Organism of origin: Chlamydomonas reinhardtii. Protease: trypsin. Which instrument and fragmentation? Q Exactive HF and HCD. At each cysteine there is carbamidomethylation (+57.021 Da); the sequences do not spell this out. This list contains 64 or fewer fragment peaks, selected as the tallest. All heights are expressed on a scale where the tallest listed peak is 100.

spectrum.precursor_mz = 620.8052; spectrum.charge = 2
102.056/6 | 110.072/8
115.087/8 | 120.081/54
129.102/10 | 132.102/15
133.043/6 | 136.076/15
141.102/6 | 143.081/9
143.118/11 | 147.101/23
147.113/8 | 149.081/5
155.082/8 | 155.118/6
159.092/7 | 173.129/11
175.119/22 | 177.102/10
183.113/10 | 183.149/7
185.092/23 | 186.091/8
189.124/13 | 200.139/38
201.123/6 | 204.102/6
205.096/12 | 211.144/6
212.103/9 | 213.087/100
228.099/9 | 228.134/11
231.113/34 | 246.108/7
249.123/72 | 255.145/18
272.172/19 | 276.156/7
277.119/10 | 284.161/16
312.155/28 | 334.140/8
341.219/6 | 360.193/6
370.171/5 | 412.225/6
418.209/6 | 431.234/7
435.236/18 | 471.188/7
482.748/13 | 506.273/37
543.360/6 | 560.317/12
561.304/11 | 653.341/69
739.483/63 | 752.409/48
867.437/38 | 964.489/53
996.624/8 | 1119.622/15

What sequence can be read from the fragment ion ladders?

The precursor at m/z 620.8052 with charge 2+ has a neutral mass of 1239.596 Da.

y ions, from the C-terminus, starting at water plus a proton (19.018):
y1 175.119: +156.101 = R
y2 272.172: +97.053 = P
y3 435.236: +163.064 = Y
y4 506.273: +71.037 = A
y5 653.341: +147.068 = F
y6 752.409: +99.068 = V
y7 867.437: +115.028 = D
y8 964.489: +97.052 = P
From the final y ion to the full peptide (MH+): 276.11 = a gap (could be E + F, in either order)

Partial sequence: [276.11 Da]PDVFAYPR.

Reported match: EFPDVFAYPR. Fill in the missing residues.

276.11 Da is EF, whose residues add up to 276.111.
Its calculated mass is 1239.592 Da, and the precursor gives 1239.596.

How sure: confident, 99%
Assigned peaks:
102.06 → a1
120.08 → imm F
136.08 → imm Y
175.12 → y1
185.09 → int PD-CO
213.09 → int PD
249.12 → a2
255.15 → y2-NH3
272.17 → y2
277.12 → b2
312.16 → int PDV
418.21 → y3-NH3
435.24 → y3
471.19 → b4-H2O
482.75 → y8²⁺
506.27 → y4
653.34 → y5
752.41 → y6
867.44 → y7
964.49 → y8